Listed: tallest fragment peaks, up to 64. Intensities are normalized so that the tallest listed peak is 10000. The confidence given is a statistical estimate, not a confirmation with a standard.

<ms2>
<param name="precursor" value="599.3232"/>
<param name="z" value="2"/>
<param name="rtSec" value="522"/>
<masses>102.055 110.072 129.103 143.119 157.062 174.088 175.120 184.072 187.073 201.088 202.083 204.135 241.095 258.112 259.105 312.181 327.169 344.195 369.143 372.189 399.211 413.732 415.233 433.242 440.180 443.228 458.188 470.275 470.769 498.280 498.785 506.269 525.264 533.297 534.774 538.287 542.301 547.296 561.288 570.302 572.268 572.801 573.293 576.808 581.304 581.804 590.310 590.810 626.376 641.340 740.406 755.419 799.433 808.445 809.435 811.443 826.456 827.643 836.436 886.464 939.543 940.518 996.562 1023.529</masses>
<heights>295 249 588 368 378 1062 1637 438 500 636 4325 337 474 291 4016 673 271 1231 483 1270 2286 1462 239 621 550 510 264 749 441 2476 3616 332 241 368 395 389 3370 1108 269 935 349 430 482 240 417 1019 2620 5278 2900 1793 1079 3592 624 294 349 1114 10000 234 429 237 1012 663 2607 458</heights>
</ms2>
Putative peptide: NSGIAEKVSHR
Probability: 0.99
Close rivals: none in contention
PTMs: none; Elemental formula: C49H84N18O17; Calculated mass: 1196.6262 Da; Matched intensity: 75%; Neutral mass: 1196.632 Da; Stretches of unproven order: none
Annotated peaks:
- immonium E, 102.055
- immonium H, 110.072
- a2, 174.088
- y1, 175.120
- b2-18, 184.072
- internal-AE, 201.088
- b2, 202.083
- b3-18, 241.095
- b3, 259.105
- y2, 312.181
- a4, 344.195
- b4, 372.189
- y3, 399.211
- y7^2, 413.732
- a5, 415.233
- b5, 443.228
- y8^2, 470.275
- y4, 498.280
- y9^2, 498.785
- y10-18^2, 533.297
- y10^2, 542.301
- b6, 572.268
- prec-17^2, 590.810
- y5, 626.376
- y6, 755.419
- b8, 799.433
- y7-18, 808.445
- y7-17, 809.435
- y7, 826.456
- b9, 886.464
- y8, 939.543
- y9, 996.562
- b10, 1023.529
Probable second peptide in the scan: EGAEAVAHGATGK, 2+, precursor 599.30. Ions: b2 187.073, y2 204.135, b3 258.112, y5 433.242, b5 458.188, y6 570.302, y7 641.340, y8 740.406, y9 811.443

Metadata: Sample origin: Desulfofundulus sp. TPOSR. Conditions of this sample: strain: TPOSR (DSM 110707); genome: GCF_011393055.1; material: cells; treatment: lactate (20 mM) as electron donor; time: mid-exponential phase. Protease for the digest: trypsin. MS instrument: Orbitrap Exploris 480 | fragmentation: HCD.